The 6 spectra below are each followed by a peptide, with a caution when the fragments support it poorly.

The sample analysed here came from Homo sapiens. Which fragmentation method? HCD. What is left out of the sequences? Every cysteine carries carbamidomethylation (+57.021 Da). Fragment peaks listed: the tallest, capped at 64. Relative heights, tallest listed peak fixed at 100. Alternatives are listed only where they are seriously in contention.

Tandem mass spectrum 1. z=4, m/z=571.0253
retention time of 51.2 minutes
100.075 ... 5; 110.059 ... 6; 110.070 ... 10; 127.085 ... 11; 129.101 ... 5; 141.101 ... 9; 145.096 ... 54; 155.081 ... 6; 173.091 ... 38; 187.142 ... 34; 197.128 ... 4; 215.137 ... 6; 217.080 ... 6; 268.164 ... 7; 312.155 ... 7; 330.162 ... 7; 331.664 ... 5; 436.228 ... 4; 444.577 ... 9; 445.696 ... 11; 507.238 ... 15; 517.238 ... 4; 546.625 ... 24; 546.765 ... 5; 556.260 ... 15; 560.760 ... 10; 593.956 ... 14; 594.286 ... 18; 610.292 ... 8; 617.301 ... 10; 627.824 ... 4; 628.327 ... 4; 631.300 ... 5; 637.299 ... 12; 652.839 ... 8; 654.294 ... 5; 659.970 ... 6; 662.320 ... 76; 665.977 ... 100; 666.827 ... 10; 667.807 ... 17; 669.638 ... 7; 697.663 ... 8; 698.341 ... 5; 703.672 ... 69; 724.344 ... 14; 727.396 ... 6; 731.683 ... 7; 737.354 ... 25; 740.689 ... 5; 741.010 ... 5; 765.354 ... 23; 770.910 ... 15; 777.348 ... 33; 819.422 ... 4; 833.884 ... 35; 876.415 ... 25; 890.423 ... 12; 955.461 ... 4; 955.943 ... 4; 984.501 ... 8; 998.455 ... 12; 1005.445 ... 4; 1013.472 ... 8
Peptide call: (+43.01)-QLSELHCDKLHVDPENFR at M+1 - likely; (+43.01)-Q(+0.98)LSELHCDKLHVDPENFR - unlikely
Peak assignments for the first candidate:
100.075 ... 5 "?"; 110.059 ... 6 "?"; 110.070 ... 10 "H immonium"; 127.085 ... 11 "?"; 129.101 ... 5 "?"; 141.101 ... 9 "?"; 145.096 ... 54 "?"; 155.081 ... 6 "?"; 173.091 ... 38 "?"; 187.142 ... 34 "?"; 197.128 ... 4 "?"; 215.137 ... 6 "?"; 217.080 ... 6 "int(SE)"; 268.164 ... 7 "?"; 312.155 ... 7 "int(VDP)"; 330.162 ... 7 "int(LSE)"; 331.664 ... 5 "y5²⁺"; 436.228 ... 4 "y3"; 444.577 ... 9 "?"; 445.696 ... 11 "?"; 507.238 ... 15 "y8²⁺"; 517.238 ... 4 "int(CDKL)"; 546.625 ... 24 "?"; 546.765 ... 5 "?"; 556.260 ... 15 "y13³⁺"; 560.760 ... 10 "?"; 593.956 ... 14 "y14³⁺"; 594.286 ... 18 "y14³⁺ M+1"; 610.292 ... 8 "?"; 617.301 ... 10 "?"; 627.824 ... 4 "y10²⁺"; 628.327 ... 4 "y10²⁺ M+1"; 631.300 ... 5 "?"; 637.299 ... 12 "?"; 652.839 ... 8 "?"; 654.294 ... 5 "?"; 659.970 ... 6 "?"; 662.320 ... 76 "y5"; 665.977 ... 100 "y16³⁺"; 666.827 ... 10 "?"; 667.807 ... 17 "?"; 669.638 ... 7 "?"; 697.663 ... 8 "?"; 698.341 ... 5 "?"; 703.672 ... 69 "y17³⁺"; 724.344 ... 14 "?"; 727.396 ... 6 "?"; 731.683 ... 7 "?"; 737.354 ... 25 "?"; 740.689 ... 5 "?"; 741.010 ... 5 "?"; 765.354 ... 23 "y12²⁺"; 770.910 ... 15 "?"; 777.348 ... 33 "y6"; 819.422 ... 4 "?"; 833.884 ... 35 "y13²⁺"; 876.415 ... 25 "y7"; 890.423 ... 12 "y14²⁺"; 955.461 ... 4 "?"; 955.943 ... 4 "?"; 984.501 ... 8 "?"; 998.455 ... 12 "y16²⁺"; 1005.445 ... 4 "?"; 1013.472 ... 8 "y8"

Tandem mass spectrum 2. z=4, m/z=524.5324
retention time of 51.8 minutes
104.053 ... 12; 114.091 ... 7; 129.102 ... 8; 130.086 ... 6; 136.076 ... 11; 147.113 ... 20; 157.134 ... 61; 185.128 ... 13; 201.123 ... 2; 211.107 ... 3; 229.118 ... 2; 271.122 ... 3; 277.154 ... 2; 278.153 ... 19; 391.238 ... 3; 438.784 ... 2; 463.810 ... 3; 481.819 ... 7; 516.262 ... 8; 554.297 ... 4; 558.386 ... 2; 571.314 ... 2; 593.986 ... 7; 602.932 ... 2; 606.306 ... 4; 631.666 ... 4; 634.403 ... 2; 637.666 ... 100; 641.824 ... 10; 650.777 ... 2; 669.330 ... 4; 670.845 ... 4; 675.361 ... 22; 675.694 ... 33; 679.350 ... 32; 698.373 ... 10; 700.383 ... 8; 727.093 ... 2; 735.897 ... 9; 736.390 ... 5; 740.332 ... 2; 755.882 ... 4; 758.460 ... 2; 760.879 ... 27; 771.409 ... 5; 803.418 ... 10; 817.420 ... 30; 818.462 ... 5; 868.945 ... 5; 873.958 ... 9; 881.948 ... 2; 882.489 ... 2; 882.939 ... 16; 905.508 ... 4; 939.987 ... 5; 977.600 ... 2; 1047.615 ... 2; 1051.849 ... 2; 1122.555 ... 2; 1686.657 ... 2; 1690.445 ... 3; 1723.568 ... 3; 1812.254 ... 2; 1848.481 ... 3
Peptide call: AIMRLDLAGRDLTDYLMK - confident
Peak assignments:
104.053 ... 12 "M immonium"; 114.091 ... 7 "?"; 129.102 ... 8 "y1-H2O"; 130.086 ... 6 "y1-NH3"; 136.076 ... 11 "Y immonium"; 147.113 ... 20 "y1"; 157.134 ... 61 "a2"; 185.128 ... 13 "b2"; 201.123 ... 2 "int(LD-CO)"; 211.107 ... 3 "?"; 229.118 ... 2 "int(LD)"; 271.122 ... 3 "?"; 277.154 ... 2 "int(YL)"; 278.153 ... 19 "y2"; 391.238 ... 3 "y3"; 438.784 ... 2 "?"; 463.810 ... 3 "?"; 481.819 ... 7 "?"; 516.262 ... 8 "int(MRLD)"; 554.297 ... 4 "y4"; 558.386 ... 2 "?"; 571.314 ... 2 "?"; 593.986 ... 7 "y15³⁺"; 602.932 ... 2 "?"; 606.306 ... 4 "y10²⁺"; 631.666 ... 4 "?"; 634.403 ... 2 "?"; 637.666 ... 100 "y16³⁺"; 641.824 ... 10 "y11²⁺"; 650.777 ... 2 "?"; 669.330 ... 4 "y5"; 670.845 ... 4 "?"; 675.361 ... 22 "y17³⁺"; 675.694 ... 33 "y17³⁺ M+1"; 679.350 ... 32 "?"; 698.373 ... 10 "y12²⁺"; 700.383 ... 8 "b6"; 727.093 ... 2 "?"; 735.897 ... 9 "?"; 736.390 ... 5 "?"; 740.332 ... 2 "?"; 755.882 ... 4 "y13²⁺"; 758.460 ... 2 "?"; 760.879 ... 27 "?"; 771.409 ... 5 "b14²⁺"; 803.418 ... 10 "y14-H2O²⁺"; 817.420 ... 30 "?"; 818.462 ... 5 "?"; 868.945 ... 5 "?"; 873.958 ... 9 "?"; 881.948 ... 2 "?"; 882.489 ... 2 "?"; 882.939 ... 16 "?"; 905.508 ... 4 "?"; 939.987 ... 5 "?"; 977.600 ... 2 "?"; 1047.615 ... 2 "?"; 1051.849 ... 2 "?"; 1122.555 ... 2 "?"; 1686.657 ... 2 "?"; 1690.445 ... 3 "?"; 1723.568 ... 3 "?"; 1812.254 ... 2 "?"; 1848.481 ... 3 "?"

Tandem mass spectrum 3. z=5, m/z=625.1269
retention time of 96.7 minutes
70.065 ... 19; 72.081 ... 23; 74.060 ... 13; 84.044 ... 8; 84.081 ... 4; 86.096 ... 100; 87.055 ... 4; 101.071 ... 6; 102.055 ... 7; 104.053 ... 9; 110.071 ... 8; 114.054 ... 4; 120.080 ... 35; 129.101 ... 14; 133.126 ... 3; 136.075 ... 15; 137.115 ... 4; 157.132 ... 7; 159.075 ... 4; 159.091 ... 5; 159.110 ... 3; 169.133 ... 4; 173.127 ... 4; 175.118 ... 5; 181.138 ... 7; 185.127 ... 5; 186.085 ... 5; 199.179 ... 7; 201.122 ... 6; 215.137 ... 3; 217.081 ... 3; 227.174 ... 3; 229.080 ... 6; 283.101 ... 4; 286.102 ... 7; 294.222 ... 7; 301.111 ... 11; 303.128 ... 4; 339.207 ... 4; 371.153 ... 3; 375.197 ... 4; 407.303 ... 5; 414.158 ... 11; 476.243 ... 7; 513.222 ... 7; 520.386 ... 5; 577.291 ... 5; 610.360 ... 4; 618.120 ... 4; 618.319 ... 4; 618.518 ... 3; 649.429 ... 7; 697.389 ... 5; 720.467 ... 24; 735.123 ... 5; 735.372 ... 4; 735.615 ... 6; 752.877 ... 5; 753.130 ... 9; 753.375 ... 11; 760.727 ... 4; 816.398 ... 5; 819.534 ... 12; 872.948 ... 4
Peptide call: LAGRDLTDYLMKILTERGYSFTTTAER - probable
Peak assignments:
70.065 ... 19 "?"; 72.081 ... 23 "?"; 74.060 ... 13 "T immonium"; 84.044 ... 8 "E-H2O immonium"; 84.081 ... 4 "K-NH3 immonium"; 86.096 ... 100 "L/I immonium"; 87.055 ... 4 "?"; 101.071 ... 6 "?"; 102.055 ... 7 "E immonium"; 104.053 ... 9 "M immonium"; 110.071 ... 8 "?"; 114.054 ... 4 "?"; 120.080 ... 35 "F immonium"; 129.101 ... 14 "?"; 133.126 ... 3 "?"; 136.075 ... 15 "Y immonium"; 137.115 ... 4 "?"; 157.132 ... 7 "a2"; 159.075 ... 4 "?"; 159.091 ... 5 "?"; 159.110 ... 3 "?"; 169.133 ... 4 "?"; 173.127 ... 4 "?"; 175.118 ... 5 "y1"; 181.138 ... 7 "?"; 185.127 ... 5 "b2"; 186.085 ... 5 "?"; 199.179 ... 7 "?"; 201.122 ... 6 "?"; 215.137 ... 3 "?"; 217.081 ... 3 "?"; 227.174 ... 3 "?"; 229.080 ... 6 "?"; 283.101 ... 4 "?"; 286.102 ... 7 "?"; 294.222 ... 7 "?"; 301.111 ... 11 "?"; 303.128 ... 4 "?"; 339.207 ... 4 "?"; 371.153 ... 3 "?"; 375.197 ... 4 "y3"; 407.303 ... 5 "?"; 414.158 ... 11 "?"; 476.243 ... 7 "y4"; 513.222 ... 7 "?"; 520.386 ... 5 "?"; 577.291 ... 5 "y5"; 610.360 ... 4 "?"; 618.120 ... 4 "?"; 618.319 ... 4 "?"; 618.518 ... 3 "?"; 649.429 ... 7 "?"; 697.389 ... 5 "?"; 720.467 ... 24 "?"; 735.123 ... 5 "?"; 735.372 ... 4 "?"; 735.615 ... 6 "?"; 752.877 ... 5 "?"; 753.130 ... 9 "?"; 753.375 ... 11 "?"; 760.727 ... 4 "y19³⁺"; 816.398 ... 5 "y14²⁺"; 819.534 ... 12 "?"; 872.948 ... 4 "y15²⁺"

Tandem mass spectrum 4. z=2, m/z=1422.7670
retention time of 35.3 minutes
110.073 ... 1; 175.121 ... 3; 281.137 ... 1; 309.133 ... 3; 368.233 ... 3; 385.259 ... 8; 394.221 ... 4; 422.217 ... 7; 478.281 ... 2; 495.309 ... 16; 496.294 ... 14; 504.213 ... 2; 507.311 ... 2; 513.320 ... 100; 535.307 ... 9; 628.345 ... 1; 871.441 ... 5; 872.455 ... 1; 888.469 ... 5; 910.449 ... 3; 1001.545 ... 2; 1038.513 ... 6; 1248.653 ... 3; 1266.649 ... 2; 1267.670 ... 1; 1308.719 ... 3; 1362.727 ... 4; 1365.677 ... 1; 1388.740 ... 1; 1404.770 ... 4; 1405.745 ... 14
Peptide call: RQAGDFHQVIIRGGGHILPYDQPLR at M+1 - possible; RQ(+0.98)AGDFHQVIIRGGGHILPYDQPLR - unlikely; RQAGDFHQ(+0.98)VIIRGGGHILPYDQPLR - unlikely
Peak assignments for the first candidate:
110.073 ... 1 "H immonium"; 175.121 ... 3 "y1"; 281.137 ... 1 "?"; 309.133 ... 3 "int(GGGH)"; 368.233 ... 3 "y3-NH3"; 385.259 ... 8 "y3"; 394.221 ... 4 "?"; 422.217 ... 7 "?"; 478.281 ... 2 "int(HQVI)"; 495.309 ... 16 "y4-H2O"; 496.294 ... 14 "y4-NH3"; 504.213 ... 2 "int(PYDQ)"; 507.311 ... 2 "?"; 513.320 ... 100 "y4"; 535.307 ... 9 "?"; 628.345 ... 1 "y5"; 871.441 ... 5 "y7-NH3"; 872.455 ... 1 "?"; 888.469 ... 5 "y7"; 910.449 ... 3 "?"; 1001.545 ... 2 "y8"; 1038.513 ... 6 "?"; 1248.653 ... 3 "b11-NH3"; 1266.649 ... 2 "?"; 1267.670 ... 1 "?"; 1308.719 ... 3 "y11"; 1362.727 ... 4 "?"; 1365.677 ... 1 "?"; 1388.740 ... 1 "?"; 1404.770 ... 4 "b12-NH3"; 1405.745 ... 14 "y13-NH3"

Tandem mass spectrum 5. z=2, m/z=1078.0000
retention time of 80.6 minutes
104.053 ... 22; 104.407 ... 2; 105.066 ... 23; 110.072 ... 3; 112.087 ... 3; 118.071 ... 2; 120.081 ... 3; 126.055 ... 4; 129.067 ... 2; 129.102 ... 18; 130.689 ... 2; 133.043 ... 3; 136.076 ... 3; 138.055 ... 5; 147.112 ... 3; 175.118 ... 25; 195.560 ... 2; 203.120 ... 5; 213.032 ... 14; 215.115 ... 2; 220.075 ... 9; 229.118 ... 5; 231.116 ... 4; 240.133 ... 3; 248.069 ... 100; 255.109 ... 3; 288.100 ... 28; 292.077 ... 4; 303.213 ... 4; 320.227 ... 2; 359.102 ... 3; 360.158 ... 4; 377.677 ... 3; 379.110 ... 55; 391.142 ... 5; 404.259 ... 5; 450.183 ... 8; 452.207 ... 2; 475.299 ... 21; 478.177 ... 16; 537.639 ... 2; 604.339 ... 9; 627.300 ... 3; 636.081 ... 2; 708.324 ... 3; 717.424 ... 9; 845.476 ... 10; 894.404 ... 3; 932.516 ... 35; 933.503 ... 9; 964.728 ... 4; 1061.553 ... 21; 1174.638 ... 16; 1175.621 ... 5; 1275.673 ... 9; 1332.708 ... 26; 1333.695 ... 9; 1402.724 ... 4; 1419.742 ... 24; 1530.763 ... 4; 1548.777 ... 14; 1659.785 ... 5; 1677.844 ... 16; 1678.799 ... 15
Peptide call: SCMVEESGTLESQLEATKR - confident
Peak assignments:
104.053 ... 22 "M immonium"; 104.407 ... 2 "?"; 105.066 ... 23 "?"; 110.072 ... 3 "?"; 112.087 ... 3 "R-NH3 immonium"; 118.071 ... 2 "?"; 120.081 ... 3 "?"; 126.055 ... 4 "?"; 129.067 ... 2 "?"; 129.102 ... 18 "?"; 130.689 ... 2 "?"; 133.043 ... 3 "C(cam) immonium"; 136.076 ... 3 "?"; 138.055 ... 5 "?"; 147.112 ... 3 "?"; 175.118 ... 25 "y1"; 195.560 ... 2 "?"; 203.120 ... 5 "int(MV-CO)"; 213.032 ... 14 "?"; 215.115 ... 2 "?"; 220.075 ... 9 "a2"; 229.118 ... 5 "int(VE)"; 231.116 ... 4 "int(MV)"; 240.133 ... 3 "?"; 248.069 ... 100 "b2"; 255.109 ... 3 "?"; 288.100 ... 28 "?"; 292.077 ... 4 "int(CM)"; 303.213 ... 4 "y2"; 320.227 ... 2 "?"; 359.102 ... 3 "?"; 360.158 ... 4 "int(MVE)"; 377.677 ... 3 "?"; 379.110 ... 55 "b3"; 391.142 ... 5 "int(CMV)"; 404.259 ... 5 "y3"; 450.183 ... 8 "a4"; 452.207 ... 2 "?"; 475.299 ... 21 "y4"; 478.177 ... 16 "b4"; 537.639 ... 2 "?"; 604.339 ... 9 "y5"; 627.300 ... 3 "?"; 636.081 ... 2 "?"; 708.324 ... 3 "?"; 717.424 ... 9 "y6"; 845.476 ... 10 "y7"; 894.404 ... 3 "?"; 932.516 ... 35 "y8"; 933.503 ... 9 "?"; 964.728 ... 4 "?"; 1061.553 ... 21 "y9"; 1174.638 ... 16 "y10"; 1175.621 ... 5 "?"; 1275.673 ... 9 "y11"; 1332.708 ... 26 "y12"; 1333.695 ... 9 "?"; 1402.724 ... 4 "y13-NH3"; 1419.742 ... 24 "y13"; 1530.763 ... 4 "y14-H2O"; 1548.777 ... 14 "y14"; 1659.785 ... 5 "?"; 1677.844 ... 16 "?"; 1678.799 ... 15 "?"

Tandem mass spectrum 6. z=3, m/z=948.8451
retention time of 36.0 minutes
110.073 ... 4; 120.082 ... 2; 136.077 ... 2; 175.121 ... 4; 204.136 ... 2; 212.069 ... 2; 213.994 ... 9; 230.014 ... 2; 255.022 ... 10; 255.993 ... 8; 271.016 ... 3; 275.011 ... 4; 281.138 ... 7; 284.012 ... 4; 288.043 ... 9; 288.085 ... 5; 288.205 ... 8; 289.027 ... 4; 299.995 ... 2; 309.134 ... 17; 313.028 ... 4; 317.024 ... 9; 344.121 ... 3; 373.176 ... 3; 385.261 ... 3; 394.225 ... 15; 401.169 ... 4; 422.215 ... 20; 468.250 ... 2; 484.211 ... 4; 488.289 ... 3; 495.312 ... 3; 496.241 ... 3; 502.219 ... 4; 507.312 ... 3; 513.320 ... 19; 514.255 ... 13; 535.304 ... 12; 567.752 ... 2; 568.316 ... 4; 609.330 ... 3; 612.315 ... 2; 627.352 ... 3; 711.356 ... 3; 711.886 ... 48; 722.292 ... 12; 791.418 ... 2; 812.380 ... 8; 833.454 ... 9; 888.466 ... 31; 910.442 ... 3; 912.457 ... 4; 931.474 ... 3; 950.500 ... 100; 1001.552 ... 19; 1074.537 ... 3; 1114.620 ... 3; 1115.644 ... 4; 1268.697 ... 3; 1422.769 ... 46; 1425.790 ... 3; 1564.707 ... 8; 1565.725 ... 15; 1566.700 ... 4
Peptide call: RQAGDFHQVIIRGGGHILPYDQPLR at M+1 - possible; RQAGDFHQ(+0.98)VIIRGGGHILPYDQPLR - unlikely
Peak assignments for the first candidate:
110.073 ... 4 "H immonium"; 120.082 ... 2 "F immonium"; 136.077 ... 2 "Y immonium"; 175.121 ... 4 "y1"; 204.136 ... 2 "?"; 212.069 ... 2 "?"; 213.994 ... 9 "?"; 230.014 ... 2 "?"; 255.022 ... 10 "?"; 255.993 ... 8 "?"; 271.016 ... 3 "?"; 275.011 ... 4 "?"; 281.138 ... 7 "?"; 284.012 ... 4 "?"; 288.043 ... 9 "?"; 288.085 ... 5 "?"; 288.205 ... 8 "y2"; 289.027 ... 4 "?"; 299.995 ... 2 "?"; 309.134 ... 17 "int(GGGH)"; 313.028 ... 4 "?"; 317.024 ... 9 "?"; 344.121 ... 3 "?"; 373.176 ... 3 "?"; 385.261 ... 3 "y3"; 394.225 ... 15 "?"; 401.169 ... 4 "?"; 422.215 ... 20 "?"; 468.250 ... 2 "?"; 484.211 ... 4 "?"; 488.289 ... 3 "?"; 495.312 ... 3 "y4-H2O"; 496.241 ... 3 "?"; 502.219 ... 4 "?"; 507.312 ... 3 "?"; 513.320 ... 19 "y4"; 514.255 ... 13 "?"; 535.304 ... 12 "?"; 567.752 ... 2 "?"; 568.316 ... 4 "?"; 609.330 ... 3 "?"; 612.315 ... 2 "?"; 627.352 ... 3 "?"; 711.356 ... 3 "?"; 711.886 ... 48 "y13²⁺"; 722.292 ... 12 "?"; 791.418 ... 2 "y6"; 812.380 ... 8 "b7"; 833.454 ... 9 "?"; 888.466 ... 31 "y7"; 910.442 ... 3 "?"; 912.457 ... 4 "?"; 931.474 ... 3 "?"; 950.500 ... 100 "?"; 1001.552 ... 19 "y8"; 1074.537 ... 3 "?"; 1114.620 ... 3 "y9"; 1115.644 ... 4 "?"; 1268.697 ... 3 "?"; 1422.769 ... 46 "y13"; 1425.790 ... 3 "?"; 1564.707 ... 8 "?"; 1565.725 ... 15 "?"; 1566.700 ... 4 "?"